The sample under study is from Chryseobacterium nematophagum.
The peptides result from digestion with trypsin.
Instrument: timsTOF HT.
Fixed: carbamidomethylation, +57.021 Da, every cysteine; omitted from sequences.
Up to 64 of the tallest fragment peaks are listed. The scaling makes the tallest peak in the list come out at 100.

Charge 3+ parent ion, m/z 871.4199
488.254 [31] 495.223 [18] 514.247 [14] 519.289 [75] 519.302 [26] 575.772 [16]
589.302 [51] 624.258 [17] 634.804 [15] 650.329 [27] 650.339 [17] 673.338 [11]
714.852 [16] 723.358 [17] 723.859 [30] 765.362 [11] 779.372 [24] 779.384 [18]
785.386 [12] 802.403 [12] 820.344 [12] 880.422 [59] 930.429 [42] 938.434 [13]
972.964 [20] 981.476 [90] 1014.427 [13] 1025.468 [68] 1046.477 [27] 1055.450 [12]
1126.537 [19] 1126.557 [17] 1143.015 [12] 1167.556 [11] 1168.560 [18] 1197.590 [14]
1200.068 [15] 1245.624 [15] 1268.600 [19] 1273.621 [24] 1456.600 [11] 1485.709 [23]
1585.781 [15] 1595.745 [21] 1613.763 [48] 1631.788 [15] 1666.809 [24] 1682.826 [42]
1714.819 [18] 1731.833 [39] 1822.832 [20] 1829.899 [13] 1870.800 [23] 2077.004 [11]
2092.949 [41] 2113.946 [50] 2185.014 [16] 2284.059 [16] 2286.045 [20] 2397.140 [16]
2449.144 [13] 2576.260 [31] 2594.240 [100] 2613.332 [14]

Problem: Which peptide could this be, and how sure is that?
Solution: THDLNTTFPVFATWTTEMPGAFK
Estimated confidence: 0.99

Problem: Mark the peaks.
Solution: b9++ at 514.247, y5 at 519.289, y10-NH3++ at 575.772, y11++ at 634.804, y6 at 650.329, b13-NH3++ at 714.852, b13++ at 723.358, b7-H2O at 765.362, y7 at 779.372, y8 at 880.422, b8 at 930.429, b17-H2O++ at 972.964, y9 at 981.476, b10 at 1126.557, y10 at 1167.556, a11 at 1245.624, y11 at 1268.600, b11 at 1273.621, y14 at 1585.781, b14-H2O at 1613.763, b14 at 1631.788, y15 at 1682.826, b15-H2O at 1714.819, y16 at 1829.899, b22-NH3 at 2449.144

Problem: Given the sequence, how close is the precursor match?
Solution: The mass error is -1.5 ppm, as the calculated m/z is 871.4212.

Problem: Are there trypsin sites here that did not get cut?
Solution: None were missed.

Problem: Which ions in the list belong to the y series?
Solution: y5, y6, y7, y8, y9, y10, y11, y14, y15 and y16.